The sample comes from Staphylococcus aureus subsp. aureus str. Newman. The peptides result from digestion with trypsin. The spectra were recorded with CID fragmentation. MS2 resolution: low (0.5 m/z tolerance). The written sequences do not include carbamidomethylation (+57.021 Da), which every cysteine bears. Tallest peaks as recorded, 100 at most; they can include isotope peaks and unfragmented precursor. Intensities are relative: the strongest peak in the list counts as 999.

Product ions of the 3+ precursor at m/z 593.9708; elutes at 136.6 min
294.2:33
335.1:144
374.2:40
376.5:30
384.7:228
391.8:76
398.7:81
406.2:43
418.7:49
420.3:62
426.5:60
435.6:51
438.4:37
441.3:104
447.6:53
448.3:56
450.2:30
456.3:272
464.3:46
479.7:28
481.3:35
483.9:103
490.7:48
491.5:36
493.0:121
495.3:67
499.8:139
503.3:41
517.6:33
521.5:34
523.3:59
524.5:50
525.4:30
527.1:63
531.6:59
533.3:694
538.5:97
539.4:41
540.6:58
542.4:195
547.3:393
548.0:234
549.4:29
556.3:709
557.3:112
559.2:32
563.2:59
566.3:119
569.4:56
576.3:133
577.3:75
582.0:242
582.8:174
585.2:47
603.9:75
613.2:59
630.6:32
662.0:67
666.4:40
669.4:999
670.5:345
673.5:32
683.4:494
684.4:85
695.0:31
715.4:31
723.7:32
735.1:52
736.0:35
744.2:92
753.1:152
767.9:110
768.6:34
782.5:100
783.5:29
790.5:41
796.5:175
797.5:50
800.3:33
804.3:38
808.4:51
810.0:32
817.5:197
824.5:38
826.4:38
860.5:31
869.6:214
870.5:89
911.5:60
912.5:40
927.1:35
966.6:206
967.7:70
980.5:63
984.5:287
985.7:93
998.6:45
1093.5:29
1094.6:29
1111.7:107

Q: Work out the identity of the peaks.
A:
294.2,y2 +FK
441.3,y3 +F
556.3,y4 +D
669.4,y5 +L
782.5,y6 +L
869.6,y7 +S
984.5,y8 +D
493.0,y8++
549.4,y9++ +I
826.4,y14++
406.2,b4
569.4,b5 +Y
683.4,b6 +N
796.5,b7 +I
398.7,b7++
911.5,b8 +D
456.3,b8++
998.6,b9 +S
499.8,b9++
1111.7,b10 +L
744.2,b13++ +LDF
966.6,y8-H2O
483.9,y8-H2O++
547.3,b10-H2O++
817.5,b14++ or y14-H2O++
557.3,y4 isotope
684.4,b6 isotope
783.5,y6 isotope
797.5,b7 isotope
870.5,y7 isotope
912.5,b8 isotope
967.7,y8-H2O isotope
985.7,y8 isotope

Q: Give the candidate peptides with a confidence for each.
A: KGYGYNIDSLLDFFK (confident)